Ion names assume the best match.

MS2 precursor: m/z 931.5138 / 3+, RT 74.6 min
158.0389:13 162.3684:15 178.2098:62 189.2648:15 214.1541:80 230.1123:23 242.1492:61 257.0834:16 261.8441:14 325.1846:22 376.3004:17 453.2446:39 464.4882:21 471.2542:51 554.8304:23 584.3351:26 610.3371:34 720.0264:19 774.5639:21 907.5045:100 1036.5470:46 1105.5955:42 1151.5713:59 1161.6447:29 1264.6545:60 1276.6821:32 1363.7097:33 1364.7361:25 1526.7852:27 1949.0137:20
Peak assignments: 610.3371 -> y5, 907.5045 -> y8, 1036.5470 -> y9, 1151.5713 -> y10, 1264.6545 -> y11, 1526.7852 -> y13, 1161.6447 -> y22++, 242.1492 -> b2, 471.2542 -> b4, 584.3351 -> b5, 325.1846 -> b3-H2O, 453.2446 -> b4-H2O, 214.1541 -> a2, 230.1123 -> int TQ
Sequences that fit:
- (cam)-LATQIGSGLVGVLYVLDEPSIGLHQR	toss-up, 40%
- something else	toss-up, 60%
Measured neutral mass: 2791.520 Da

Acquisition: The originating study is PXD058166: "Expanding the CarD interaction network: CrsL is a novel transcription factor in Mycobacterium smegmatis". Organism: Mycolicibacterium smegmatis. Recorded for this sample: material: cells; genotype: CarD-FLAG; treatment: anhydrotetracycline induction; dose: 1 ng/mL anhydrotetracycline; time: exponential phase (6 h); medium: Middlebrook 7H9 with 0.2% glycerol and 0.05% Tween 80; extract: anti-FLAG immunoprecipitation eluate. Digestion was done with trypsin. Acquisition: HCD on Orbitrap Fusion Lumos.